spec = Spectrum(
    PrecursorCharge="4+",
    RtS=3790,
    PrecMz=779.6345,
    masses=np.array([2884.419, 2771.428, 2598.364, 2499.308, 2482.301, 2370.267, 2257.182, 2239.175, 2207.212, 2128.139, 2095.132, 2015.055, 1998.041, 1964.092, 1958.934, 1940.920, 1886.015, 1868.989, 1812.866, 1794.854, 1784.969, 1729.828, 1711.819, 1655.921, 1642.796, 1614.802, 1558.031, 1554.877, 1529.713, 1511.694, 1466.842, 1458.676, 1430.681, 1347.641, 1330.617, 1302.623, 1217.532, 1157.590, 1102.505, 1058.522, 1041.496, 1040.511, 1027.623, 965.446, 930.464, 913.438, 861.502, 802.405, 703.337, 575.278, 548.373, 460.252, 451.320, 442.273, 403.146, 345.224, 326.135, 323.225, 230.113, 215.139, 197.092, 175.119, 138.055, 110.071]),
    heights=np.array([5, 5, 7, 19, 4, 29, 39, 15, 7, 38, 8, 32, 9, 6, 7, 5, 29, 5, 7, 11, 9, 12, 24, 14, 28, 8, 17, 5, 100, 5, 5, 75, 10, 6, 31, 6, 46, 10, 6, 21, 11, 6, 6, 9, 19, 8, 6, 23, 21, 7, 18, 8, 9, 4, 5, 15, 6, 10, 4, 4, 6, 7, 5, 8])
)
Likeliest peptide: (+304.21)-HC(+57.02)AYEHDIQALSTQVQQVQDDGLR (firm, 99%)
Theoretical neutral mass: 3114.5114 Da
Bond coverage: 18 of 23
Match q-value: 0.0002
Source protein: Spectrin beta chain, non-erythrocytic 2 (Sptbn2, Q9QWN8)
Position in protein: 1842-1865
Neutral mass: 3114.509 Da
Fragment ions: 175.119 = y1; 345.224 = y3; 460.252 = y4; 575.278 = y5; 703.337 = y6; 802.405 = y7; 930.464 = y8; 1058.522 = y9; 1157.590 = y10; 442.273 = b1; 965.446 = b5; 1102.505 = b6; 1217.532 = b7; 1330.617 = b8; 1458.676 = b9; 1529.713 = b10; 1642.796 = b11; 1729.828 = b12; 1958.934 = b14; 913.438 = y8-NH3; 1040.511 = y9-H2O; 1041.496 = y9-NH3; 1511.694 = b10-H2O; 1711.819 = b12-H2O; 1812.866 = b13-H2O; 1940.920 = b14-H2O; 1302.623 = a8; 1430.681 = a9; 1614.802 = a11; 230.113 = int TQ; 110.071 = immonium H

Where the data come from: organism=Rattus norvegicus. The sample: material: hippocampus; time: aged (70 weeks old at start); tmt mix: ethanol gavage and water gavage rats; fraction: 24. Protease used: trypsin. Acquisition instrument: Q Exactive HF.